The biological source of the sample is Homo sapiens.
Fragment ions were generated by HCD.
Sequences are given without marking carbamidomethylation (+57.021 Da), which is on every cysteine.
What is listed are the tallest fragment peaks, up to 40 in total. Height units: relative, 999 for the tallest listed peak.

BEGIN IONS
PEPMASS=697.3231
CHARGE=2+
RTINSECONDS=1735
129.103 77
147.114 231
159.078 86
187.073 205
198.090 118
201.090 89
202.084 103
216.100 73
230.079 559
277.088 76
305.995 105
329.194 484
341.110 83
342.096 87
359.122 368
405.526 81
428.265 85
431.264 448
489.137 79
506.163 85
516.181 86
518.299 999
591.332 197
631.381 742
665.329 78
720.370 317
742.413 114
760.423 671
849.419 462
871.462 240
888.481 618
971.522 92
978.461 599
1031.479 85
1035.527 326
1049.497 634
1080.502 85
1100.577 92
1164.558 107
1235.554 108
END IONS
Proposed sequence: NDEM[Oxidation]QELSGNIK
ID confidence: very high
Modified residues: oxidation on M4 | Calculated monoisotopic mass: 1392.6191 Da | Error: +9.0 ppm | Share of listed intensity explained: 60% | Bond coverage: 8 of 11 | Protein: Coiled-coil domain-containing protein 102B (CCDC102B, Q68D86) | Taxon: Homo sapiens | Precursor neutral mass: 1392.632 Da
Fragment annotation:
y1-H2O	129.103
y1	147.114
a2	202.084
b2	230.079
int EM[Oxidation]	277.088
b3-H2O	341.110
b3-NH3	342.096
b3	359.122
y4	431.264
b4-NH3	489.137
b4	506.163
y5	518.299
y6	631.381
y7-H2O	742.413
y7	760.423
y8-NH3	871.462
y8	888.481
y9-CH4SO	971.522
y9	1035.527
y10	1164.558